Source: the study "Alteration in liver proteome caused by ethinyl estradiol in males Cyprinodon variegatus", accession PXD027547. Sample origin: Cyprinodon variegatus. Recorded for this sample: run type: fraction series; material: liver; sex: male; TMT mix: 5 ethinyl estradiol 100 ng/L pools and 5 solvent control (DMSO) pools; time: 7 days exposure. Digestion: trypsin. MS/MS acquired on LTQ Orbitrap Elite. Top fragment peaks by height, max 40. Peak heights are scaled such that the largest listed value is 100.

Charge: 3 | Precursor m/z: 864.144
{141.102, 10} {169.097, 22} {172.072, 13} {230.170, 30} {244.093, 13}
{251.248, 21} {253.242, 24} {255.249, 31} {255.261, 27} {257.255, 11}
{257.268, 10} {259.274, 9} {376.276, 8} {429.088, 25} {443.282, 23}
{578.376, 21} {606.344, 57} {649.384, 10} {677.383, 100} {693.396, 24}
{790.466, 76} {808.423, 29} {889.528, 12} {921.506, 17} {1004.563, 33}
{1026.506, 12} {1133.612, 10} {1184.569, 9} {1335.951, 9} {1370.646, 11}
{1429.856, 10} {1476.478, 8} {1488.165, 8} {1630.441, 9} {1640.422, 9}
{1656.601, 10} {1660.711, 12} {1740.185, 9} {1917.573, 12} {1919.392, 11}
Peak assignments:
376.276  y1+ +K[TMT6plex]
578.376  y3+ +TT
693.396  y4+ +D
808.423  y5+ +D
921.506  y6+ +I
443.282  b3+ +[TMT6plex]-AAA
606.344  b4+ +Y
677.383  b5+ +A
790.466  b6+ +L
889.528  b7+ +V
1004.563  b8+ +D
649.384  a5+
141.102  internal PA-CO
169.097  internal PA
172.072  internal NG
244.093  internal DQ
230.170  intact tag
Suggested sequence: [TMT6plex]-AAAYALVDQPAVNGVIDDTTK[TMT6plex], probability 0.99
PTMs: a TMT 6/10/11-plex tag on the N-terminus and a TMT 6/10/11-plex tag on K21
Monoisotopic mass: 2589.4056 Da
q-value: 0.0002
Species: Cyprinodon variegatus
Order not shown by the fragments: A1-A3, Q9-V15